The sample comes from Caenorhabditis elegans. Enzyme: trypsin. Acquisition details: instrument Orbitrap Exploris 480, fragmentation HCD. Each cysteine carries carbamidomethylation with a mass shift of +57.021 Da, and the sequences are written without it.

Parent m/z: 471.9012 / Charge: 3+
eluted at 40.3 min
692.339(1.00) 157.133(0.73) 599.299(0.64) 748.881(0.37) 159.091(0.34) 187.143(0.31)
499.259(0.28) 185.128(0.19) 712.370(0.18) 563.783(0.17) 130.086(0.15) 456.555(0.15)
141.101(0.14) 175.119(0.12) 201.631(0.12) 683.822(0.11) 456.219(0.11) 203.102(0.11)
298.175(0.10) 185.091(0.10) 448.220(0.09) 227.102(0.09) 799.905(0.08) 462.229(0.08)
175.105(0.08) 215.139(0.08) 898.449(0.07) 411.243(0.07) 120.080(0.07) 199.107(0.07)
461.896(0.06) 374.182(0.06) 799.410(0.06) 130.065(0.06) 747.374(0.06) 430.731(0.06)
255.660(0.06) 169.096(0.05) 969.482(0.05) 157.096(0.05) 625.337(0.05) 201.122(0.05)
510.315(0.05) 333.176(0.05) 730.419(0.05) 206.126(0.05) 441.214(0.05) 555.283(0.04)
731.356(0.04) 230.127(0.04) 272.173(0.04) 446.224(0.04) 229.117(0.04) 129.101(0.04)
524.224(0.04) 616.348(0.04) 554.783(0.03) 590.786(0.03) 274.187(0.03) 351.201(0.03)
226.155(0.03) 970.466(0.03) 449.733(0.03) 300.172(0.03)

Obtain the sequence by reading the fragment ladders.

The precursor ion (m/z 471.9012, charge 3+) has a neutral mass of 1412.682 Da.

y series from the C-terminal end, starting value H2O + H+ (19.018):
y1 175.119: +156.101 = R
y2 274.187: +99.068 = V
y3 411.243: +137.056 = H
y4 510.315: +99.072 = V
y5 625.337: +115.022 = D
y6 712.370: +87.033 = S
y7 898.449: +186.079 = W
y8 969.482: +71.033 = A
Taking the last y ion from MH+ leaves 444.21 = residues not identified by this step

From these steps alone: (444.21 Da)AWSDVHVR.

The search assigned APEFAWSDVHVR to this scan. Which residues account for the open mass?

Gap 444.21 -> APEF (444.201)
Peptide mass: 1412.684 Da (calculated).

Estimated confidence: almost certain
Assignments: Imm-F = 120.08; a2 = 141.10; Imm-W = 159.09; b2 = 169.10; y1 = 175.12; y3++ = 206.13; y4++ = 255.66; y2 = 274.19; y3 = 411.24; y7-NH3++ = 441.21; y11+++ = 448.22; y7++ = 449.73; y4 = 510.32; y5 = 625.34; y6 = 712.37; y7 = 898.45; y8 = 969.48